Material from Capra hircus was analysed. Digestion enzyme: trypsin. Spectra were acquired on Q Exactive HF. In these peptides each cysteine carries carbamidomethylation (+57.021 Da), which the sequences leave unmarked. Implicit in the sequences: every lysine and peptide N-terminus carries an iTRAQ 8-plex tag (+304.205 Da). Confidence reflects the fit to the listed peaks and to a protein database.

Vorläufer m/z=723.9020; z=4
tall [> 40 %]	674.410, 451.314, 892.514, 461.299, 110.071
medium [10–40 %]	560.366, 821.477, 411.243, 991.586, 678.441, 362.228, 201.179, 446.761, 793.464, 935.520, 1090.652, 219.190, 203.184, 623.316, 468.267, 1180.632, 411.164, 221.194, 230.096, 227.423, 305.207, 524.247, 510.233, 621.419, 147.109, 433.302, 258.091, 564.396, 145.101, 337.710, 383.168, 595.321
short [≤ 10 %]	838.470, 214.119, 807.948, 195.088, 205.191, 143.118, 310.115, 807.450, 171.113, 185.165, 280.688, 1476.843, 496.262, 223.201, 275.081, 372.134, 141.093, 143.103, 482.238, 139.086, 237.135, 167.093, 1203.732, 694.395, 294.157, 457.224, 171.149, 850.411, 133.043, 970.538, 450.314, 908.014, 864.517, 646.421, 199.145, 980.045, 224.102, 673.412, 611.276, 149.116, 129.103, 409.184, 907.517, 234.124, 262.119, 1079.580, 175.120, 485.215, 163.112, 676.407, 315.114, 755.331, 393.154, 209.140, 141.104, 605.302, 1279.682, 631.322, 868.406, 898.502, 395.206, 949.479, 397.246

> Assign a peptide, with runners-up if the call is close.
GVVNFAVVITDGHVTGSPCGGIK (almost certain, 99%)

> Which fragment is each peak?
110.071 [Imm-H]; 133.043 [Imm-C(cam)]; 143.118 [int AV-CO]; 167.093 [int GH-CO]; 171.113 [int AV]; 171.149 [int VV-CO]; 195.088 [int GH]; 199.145 [int VV]; 209.140 [int HV-CO]; 214.119 [int VN]; 230.096 [int PC-CO]; 234.124 [int NF-CO]; 237.135 [int HV]; 258.091 [int PC]; 262.119 [int NF]; 275.081 [int CGG]; 310.115 [int DGH]; 362.228 [b1]; 372.134 [int PCGG]; 433.302 [a2]; 451.314 [y1]; 461.299 [b2]; 468.267 [y6++]; 485.215 [int PCGGI]; 560.366 [b3]; 564.396 [y2]; 621.419 [y3]; 674.410 [b4]; 678.441 [y4]; 807.450 [b13++]; 807.948 [b13++ iso1]; 821.477 [b5]; 838.470 [y5]; 864.517 [a6]; 892.514 [b6]; 898.502 [b15-H2O++]; 907.517 [b15++]; 908.014 [b15++ iso1]; 935.520 [y6]; 970.538 [b17-H2O++]; 991.586 [b7]; 1079.580 [y8]; 1090.652 [b8]; 1180.632 [y9]; 1203.732 [b9]; 1279.682 [y10]; 1476.843 [b12]

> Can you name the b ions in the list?
b1, b2, b3, b4, b5, b6, b7, b8, b9, b12, b13 and b15.

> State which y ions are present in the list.
y1, y2, y3, y4, y5, y6, y8, y9 and y10.